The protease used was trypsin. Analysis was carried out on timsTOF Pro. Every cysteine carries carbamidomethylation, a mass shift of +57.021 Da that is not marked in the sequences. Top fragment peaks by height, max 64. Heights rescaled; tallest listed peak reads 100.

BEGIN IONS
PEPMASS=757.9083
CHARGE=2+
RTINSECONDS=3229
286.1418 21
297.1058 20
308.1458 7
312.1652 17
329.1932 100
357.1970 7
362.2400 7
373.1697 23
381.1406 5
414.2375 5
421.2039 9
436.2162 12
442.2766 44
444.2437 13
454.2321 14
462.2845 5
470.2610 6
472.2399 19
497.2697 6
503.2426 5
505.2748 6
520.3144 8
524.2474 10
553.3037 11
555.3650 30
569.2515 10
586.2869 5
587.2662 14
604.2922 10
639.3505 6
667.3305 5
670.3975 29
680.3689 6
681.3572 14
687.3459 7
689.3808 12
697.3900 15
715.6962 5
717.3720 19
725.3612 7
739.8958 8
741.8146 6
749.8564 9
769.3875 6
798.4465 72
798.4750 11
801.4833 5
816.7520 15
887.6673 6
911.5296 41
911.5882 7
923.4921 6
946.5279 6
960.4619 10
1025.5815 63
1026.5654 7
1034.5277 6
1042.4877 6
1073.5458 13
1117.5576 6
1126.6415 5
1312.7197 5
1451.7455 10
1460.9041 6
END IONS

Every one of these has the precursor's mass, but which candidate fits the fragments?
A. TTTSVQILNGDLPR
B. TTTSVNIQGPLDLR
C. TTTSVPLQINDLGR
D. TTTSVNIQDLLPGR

Chosen: D (TTTSVNIQDLLPGR). Looking at matched b and y ions, we get 2 for A, 7 for B, 2 for C and 11 for D.

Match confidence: 99%
Fragment annotation:
m/z 286.1418: b3-H2O
m/z 312.1652: y3-NH3
m/z 329.1932: y3
m/z 373.1697: b4-H2O
m/z 414.2375: internal SVNI
m/z 442.2766: y4
m/z 470.2610: internal IQDL
m/z 472.2399: b5-H2O
m/z 555.3650: y5
m/z 586.2869: b6-H2O
m/z 587.2662: b6-NH3
m/z 604.2922: b6
m/z 689.3808: a7
m/z 717.3720: b7
m/z 798.4465: y7
m/z 911.5296: y8
m/z 960.4619: b9
m/z 1025.5815: y9
m/z 1073.5458: b10
m/z 1312.7197: y12